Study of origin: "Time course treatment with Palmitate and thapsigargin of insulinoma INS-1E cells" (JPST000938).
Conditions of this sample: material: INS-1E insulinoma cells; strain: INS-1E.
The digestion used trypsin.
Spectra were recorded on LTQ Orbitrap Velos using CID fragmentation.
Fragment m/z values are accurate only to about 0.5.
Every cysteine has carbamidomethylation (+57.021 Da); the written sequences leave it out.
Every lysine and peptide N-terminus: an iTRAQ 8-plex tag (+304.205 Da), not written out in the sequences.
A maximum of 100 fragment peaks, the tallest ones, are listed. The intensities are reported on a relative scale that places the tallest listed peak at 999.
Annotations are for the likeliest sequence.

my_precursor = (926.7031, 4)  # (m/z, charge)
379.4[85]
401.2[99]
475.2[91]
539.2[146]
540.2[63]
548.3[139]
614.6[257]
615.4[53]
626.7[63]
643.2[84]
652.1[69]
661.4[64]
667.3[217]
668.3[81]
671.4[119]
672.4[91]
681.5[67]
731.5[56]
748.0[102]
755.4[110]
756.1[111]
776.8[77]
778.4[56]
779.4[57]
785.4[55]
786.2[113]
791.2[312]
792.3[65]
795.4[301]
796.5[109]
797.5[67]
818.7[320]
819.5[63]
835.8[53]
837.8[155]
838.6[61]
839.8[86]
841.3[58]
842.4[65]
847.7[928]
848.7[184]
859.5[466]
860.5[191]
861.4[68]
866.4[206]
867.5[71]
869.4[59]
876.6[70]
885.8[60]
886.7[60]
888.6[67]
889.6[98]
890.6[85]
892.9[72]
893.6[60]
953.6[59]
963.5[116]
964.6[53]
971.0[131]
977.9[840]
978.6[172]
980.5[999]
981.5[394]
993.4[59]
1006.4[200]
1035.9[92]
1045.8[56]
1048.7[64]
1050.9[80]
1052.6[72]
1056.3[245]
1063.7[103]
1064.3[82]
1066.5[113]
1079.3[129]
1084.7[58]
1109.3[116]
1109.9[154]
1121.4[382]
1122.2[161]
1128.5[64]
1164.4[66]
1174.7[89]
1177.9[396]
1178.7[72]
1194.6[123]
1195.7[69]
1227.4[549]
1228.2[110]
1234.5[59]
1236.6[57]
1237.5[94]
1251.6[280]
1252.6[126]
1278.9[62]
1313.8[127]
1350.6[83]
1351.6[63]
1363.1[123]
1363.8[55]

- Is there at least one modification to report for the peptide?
  Yes, it is modified: oxidation on M15 and oxidation on M32.

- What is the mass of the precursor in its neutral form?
  The neutral mass is 3702.783 Da, from (m/z − 1.00728) × 4.

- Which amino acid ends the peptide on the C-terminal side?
  R, arginine.

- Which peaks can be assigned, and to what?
  y3 = 379.4, y4 = 539.2, y4 iso1 = 540.2, y5 = 667.3, y5 iso1 = 668.3, b12(2+) = 755.4, y6-17 = 778.4, b13(2+) = 791.2, y6 = 795.4, y6 iso1 = 796.5, b14(2+) or y16(2+) = 847.7, y7 = 866.4, y7 iso1 = 867.5, b6 = 888.6, b16(2+) = 977.9, y9 = 980.5, y9 iso1 = 981.5, b17(2+) or y19(2+) = 1006.4, b18(2+) = 1063.7, b19(2+) = 1121.4, b20(2+) = 1177.9, y11 = 1194.6, y11 iso1 = 1195.7, b21(2+) = 1227.4, y12 = 1251.6, y12 iso1 = 1252.6, y13 = 1350.6, y13 iso1 = 1351.6, b24(2+) = 1363.1, b11-18 = 1363.8

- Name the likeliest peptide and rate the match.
  #1 SALQAIGVEAHQAIM[Oxidation]IGDDIVGDVGGAQQCGM[Oxidation]R	secure, 99%

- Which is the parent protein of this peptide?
  Phospholysine phosphohistidine inorganic pyrophosphate phosphatase (Lhpp, Q5I0D5, Rattus norvegicus), residues 197 to 229 (shared; other genes: 1).

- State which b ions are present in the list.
  b6, b12, b13, b16, b18, b19, b20, b21 and b24.

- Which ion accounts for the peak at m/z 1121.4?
  The peak at m/z 1121.4 is the ion b19(2+), which here means the first 19 residues (SALQAIGVEAHQAIMIGDD), charge 2+.